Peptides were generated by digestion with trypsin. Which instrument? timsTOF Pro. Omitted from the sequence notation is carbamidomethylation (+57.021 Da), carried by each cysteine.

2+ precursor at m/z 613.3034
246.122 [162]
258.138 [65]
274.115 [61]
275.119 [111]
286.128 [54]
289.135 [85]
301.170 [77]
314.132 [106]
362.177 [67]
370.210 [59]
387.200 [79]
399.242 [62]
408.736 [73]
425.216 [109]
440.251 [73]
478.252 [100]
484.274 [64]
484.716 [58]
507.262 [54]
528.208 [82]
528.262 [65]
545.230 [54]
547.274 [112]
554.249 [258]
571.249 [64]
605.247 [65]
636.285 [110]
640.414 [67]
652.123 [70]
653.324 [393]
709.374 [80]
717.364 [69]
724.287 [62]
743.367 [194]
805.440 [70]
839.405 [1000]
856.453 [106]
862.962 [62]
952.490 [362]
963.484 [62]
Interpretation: SWIWVESYR
Assignment confidence: 0.99
Mods: none
Chemical formula: C59H80N14O15
Bonds covered: 5 of 8
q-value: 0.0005
Precursor neutral mass: 1224.592 Da
Residues the ladder does not order: S1-W2, S7-R9
Peak labels:
- y3, 425.22
- y4, 554.25
- y5, 653.32
- y6, 839.41
- y7, 952.49
- b2, 274.12
- b3, 387.20
- a2, 246.12